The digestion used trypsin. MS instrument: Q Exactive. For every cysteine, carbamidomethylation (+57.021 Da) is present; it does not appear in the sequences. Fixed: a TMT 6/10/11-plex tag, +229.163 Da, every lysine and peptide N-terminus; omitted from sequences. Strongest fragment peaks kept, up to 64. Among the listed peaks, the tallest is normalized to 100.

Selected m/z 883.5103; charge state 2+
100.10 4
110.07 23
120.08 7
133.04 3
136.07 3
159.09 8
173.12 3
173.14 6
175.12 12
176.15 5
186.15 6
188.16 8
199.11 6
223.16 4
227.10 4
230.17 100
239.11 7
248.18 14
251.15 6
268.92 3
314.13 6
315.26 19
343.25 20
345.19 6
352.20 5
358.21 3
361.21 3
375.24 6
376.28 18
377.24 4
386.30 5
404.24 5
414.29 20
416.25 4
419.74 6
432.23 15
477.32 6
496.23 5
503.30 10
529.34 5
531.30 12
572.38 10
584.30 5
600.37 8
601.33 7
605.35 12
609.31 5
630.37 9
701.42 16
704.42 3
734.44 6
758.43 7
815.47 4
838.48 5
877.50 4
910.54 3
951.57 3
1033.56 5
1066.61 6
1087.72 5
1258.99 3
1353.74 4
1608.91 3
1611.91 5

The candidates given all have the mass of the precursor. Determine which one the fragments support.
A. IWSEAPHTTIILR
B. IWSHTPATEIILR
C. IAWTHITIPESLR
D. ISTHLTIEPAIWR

Answer: C

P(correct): 99%
Peaks accounted for: imm H (110.07) | imm W (159.09) | y1 (175.12) | intact tag (230.17) | internal PES (314.13) | a1 (315.26) | b1 (343.25) | internal THI (352.20) | y3-NH3 (358.21) | y3 (375.24) | a2 (386.30) | b2 (414.29) | internal AWTH (496.23) | a3 (572.38) | y5-NH3 (584.30) | b3 (600.37) | y5 (601.33) | b4 (701.42) | y7 (815.47) | b5 (838.48) | y8-H2O (910.54) | b6 (951.57)